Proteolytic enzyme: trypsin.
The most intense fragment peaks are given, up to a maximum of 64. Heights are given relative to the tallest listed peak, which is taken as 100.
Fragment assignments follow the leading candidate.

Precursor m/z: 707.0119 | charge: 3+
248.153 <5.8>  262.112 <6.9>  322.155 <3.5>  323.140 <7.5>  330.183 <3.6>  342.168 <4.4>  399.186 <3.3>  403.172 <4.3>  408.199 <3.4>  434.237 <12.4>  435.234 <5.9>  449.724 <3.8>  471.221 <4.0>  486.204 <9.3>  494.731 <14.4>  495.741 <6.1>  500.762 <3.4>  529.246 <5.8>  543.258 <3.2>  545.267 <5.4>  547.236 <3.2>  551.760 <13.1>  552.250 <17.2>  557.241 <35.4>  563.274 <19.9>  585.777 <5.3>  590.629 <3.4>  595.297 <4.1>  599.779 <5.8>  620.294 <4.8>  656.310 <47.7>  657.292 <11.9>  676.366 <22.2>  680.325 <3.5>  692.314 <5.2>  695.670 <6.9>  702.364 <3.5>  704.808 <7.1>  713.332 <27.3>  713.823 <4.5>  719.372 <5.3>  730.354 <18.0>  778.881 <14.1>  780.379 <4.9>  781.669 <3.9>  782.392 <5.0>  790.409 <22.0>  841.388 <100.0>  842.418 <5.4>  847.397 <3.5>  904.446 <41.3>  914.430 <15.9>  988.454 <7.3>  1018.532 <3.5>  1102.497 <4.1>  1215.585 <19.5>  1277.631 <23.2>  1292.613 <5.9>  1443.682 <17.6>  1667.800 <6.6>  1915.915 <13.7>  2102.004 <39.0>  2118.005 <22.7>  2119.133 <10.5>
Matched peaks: y(3) at 434.237 | y(4) at 563.274 | y(5) at 676.366 | y(6) at 790.409 | y(7) at 904.446 | b(3) at 323.140 | b(4) at 486.204 | b(5) at 557.241 | b(6) at 656.310 | b(7) at 713.332 | b(8) at 841.388 | b(9) at 988.454 | b(9)++ at 494.731 | b(10) at 1102.497 | b(10)++ at 551.760 | b(11) at 1215.585 | b(13) at 1443.682 | b(14)++ at 778.881 | y(4)-H2O at 545.267 | y(8)-NH3++ at 500.762 | y(16)-H2O at 1915.915 | b(11)-NH3++ at 599.779 | b(13)-NH3++ at 713.823 | b(15)-H2O at 1667.800 | a(5) at 529.246
Rank 1: (cam)-AGHYAVGQFNINNLEWTK
Certainty: 60%
Not ruled out: AGH(cam)YAVGQFNINNLEWTK (confidence 10%)
The fragments leave the site open.